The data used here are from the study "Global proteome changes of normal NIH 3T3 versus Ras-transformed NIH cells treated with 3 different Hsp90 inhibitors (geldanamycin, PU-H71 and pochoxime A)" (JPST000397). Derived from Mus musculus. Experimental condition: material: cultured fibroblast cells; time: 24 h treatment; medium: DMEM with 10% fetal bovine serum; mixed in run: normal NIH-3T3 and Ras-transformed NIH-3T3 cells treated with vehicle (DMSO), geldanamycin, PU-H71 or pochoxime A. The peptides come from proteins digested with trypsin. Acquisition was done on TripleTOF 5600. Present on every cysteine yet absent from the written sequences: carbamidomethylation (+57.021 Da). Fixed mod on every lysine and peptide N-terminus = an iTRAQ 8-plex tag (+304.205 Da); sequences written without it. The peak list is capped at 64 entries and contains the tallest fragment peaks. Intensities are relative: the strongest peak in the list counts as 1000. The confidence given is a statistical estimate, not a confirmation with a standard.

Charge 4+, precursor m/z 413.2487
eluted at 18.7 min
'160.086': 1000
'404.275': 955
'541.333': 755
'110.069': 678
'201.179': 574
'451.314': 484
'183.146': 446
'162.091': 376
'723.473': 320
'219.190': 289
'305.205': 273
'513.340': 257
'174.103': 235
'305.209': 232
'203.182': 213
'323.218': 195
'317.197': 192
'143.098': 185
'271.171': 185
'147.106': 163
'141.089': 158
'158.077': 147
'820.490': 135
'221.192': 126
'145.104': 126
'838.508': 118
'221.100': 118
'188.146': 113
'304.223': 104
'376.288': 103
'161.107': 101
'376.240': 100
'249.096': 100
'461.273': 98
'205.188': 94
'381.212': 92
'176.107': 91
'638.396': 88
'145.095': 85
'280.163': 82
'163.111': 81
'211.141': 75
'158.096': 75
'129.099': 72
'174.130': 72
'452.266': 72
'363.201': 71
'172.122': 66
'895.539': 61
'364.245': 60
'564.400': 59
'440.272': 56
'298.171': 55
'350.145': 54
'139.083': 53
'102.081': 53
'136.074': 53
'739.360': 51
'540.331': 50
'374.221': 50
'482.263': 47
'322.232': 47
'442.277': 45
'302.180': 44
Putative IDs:
1. VHPISTM(+15.99)IK (confidence 0.99)
Calculated mass: 1648.9796 Da; Precursor error: -8.4 ppm; Share of listed intensity explained: 37%; Backbone bonds with an ion: 7 of 8; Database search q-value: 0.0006; Protein: L-lactate dehydrogenase A chain (Ldha, P06151); Neutral mass: 1648.966 Da; Stretches of unproven order: T6-M7
Peaks accounted for: 451.31: y1; 564.40: y2; 404.28: b1; 541.33: b2; 271.17: b2++; 638.40: b3; 376.24: b4++; 838.51: b5; 820.49: b5-H2O; 461.27: b6-H2O++; 376.29: a1; 513.34: a2; 110.07: imm. H; 305.21: intact tag